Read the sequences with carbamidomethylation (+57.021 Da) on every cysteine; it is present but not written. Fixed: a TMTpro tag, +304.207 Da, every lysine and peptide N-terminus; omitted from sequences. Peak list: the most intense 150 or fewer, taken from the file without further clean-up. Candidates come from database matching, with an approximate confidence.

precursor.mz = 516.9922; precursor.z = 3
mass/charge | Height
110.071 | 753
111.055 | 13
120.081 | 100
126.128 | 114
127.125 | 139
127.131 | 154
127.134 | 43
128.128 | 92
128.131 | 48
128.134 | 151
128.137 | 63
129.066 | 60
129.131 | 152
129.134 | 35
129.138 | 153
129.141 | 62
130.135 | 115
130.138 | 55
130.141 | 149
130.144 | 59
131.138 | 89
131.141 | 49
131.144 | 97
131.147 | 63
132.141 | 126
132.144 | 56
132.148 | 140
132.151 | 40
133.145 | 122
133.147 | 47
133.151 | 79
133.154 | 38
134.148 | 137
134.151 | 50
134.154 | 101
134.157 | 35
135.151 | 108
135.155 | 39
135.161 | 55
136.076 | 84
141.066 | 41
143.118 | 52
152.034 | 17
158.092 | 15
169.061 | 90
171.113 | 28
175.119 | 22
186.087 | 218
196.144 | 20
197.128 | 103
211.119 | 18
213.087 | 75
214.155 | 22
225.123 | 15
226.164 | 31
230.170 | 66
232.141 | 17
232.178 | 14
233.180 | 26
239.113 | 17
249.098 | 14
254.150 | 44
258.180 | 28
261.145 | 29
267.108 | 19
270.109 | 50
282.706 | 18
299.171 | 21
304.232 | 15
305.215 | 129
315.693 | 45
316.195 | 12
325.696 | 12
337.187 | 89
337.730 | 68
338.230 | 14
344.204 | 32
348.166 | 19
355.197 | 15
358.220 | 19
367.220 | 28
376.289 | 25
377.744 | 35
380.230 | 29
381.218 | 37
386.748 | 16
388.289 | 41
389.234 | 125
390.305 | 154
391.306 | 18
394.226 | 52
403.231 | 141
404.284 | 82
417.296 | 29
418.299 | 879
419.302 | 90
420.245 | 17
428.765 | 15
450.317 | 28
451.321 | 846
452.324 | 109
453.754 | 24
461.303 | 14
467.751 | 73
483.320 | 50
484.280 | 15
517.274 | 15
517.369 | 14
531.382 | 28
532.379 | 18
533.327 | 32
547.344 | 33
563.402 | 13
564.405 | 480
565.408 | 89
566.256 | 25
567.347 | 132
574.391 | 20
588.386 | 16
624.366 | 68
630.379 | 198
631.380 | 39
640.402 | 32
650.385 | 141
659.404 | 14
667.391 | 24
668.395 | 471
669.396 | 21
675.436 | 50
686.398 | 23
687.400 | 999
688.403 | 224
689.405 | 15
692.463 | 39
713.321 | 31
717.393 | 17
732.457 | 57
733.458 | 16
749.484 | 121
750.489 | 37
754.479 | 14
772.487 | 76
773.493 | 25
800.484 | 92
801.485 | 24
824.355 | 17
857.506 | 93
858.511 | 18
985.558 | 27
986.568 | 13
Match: LPDGIGQLK
Match confidence: high, 99%
PTMs: only the fixed ones; Molecular formula: C58[13C]14H123N13[15N]4O19; From protein: Protein scribble homolog (SCRIB, Q14160); Location: 258-266; Species: Homo sapiens; Observed mass: 1547.955 Da; Residues whose order the peaks leave open: P2-D3
Marked peaks: 126.13 (reporter); 127.13 (reporter); 127.13 (reporter); 127.13 (reporter); 128.13 (reporter); 128.13 (reporter); 128.13 (reporter); 128.14 (reporter); 129.13 (reporter); 129.13 (reporter); 129.14 (reporter); 129.14 (reporter); 130.14 (reporter); 130.14 (reporter); 130.14 (reporter); 130.14 (reporter); 131.14 (reporter); 131.14 (reporter); 131.14 (reporter); 131.15 (reporter); 132.14 (reporter); 132.14 (reporter); 132.15 (reporter); 132.15 (reporter); 133.15 (reporter); 133.15 (reporter); 133.15 (reporter); 133.15 (reporter); 134.15 (reporter); 134.15 (reporter); 134.15 (reporter); 134.16 (reporter); 135.15 (reporter); 135.16 (reporter); 135.16 (reporter); 143.12 (internal GI-CO); 158.09 (internal GQ-CO); 171.11 (internal GI); 186.09 (internal GQ); 213.09 (internal PD); 226.16 (y(1)^2+); 270.11 (internal PDG); 282.71 (y(2)^2+); 299.17 (internal IGQ); 305.22 (tag ion); 390.31 (a(1)); 391.31 (a(1) isotope); 418.30 (b(1)); 419.30 (b(1) isotope); 451.32 (y(1)); 452.32 (y(1) isotope); 564.41 (y(2)); 565.41 (y(2) isotope); 630.38 (b(3)); 631.38 (b(3) isotope); 659.40 (a(4)); 675.44 (y(3)-NH3); 687.40 (b(4)); 688.40 (b(4) isotope); 689.41 (b(4) 2nd isotope); 692.46 (y(3)); 732.46 (y(4)-NH3); 733.46 (y(4)-NH3 isotope); 749.48 (y(4)); 750.49 (y(4) isotope); 772.49 (a(5)); 773.49 (a(5) isotope); 800.48 (b(5)); 801.49 (b(5) isotope); 857.51 (b(6)); 858.51 (b(6) isotope); 985.56 (b(7)); 986.57 (b(7) isotope)

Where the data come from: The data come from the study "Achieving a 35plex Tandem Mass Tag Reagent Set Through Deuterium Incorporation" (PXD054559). The analysed material came from Homo sapiens. Recorded for this sample: material: cells. Proteins were proteolysed with trypsin. MS2 fragmentation method: HCD.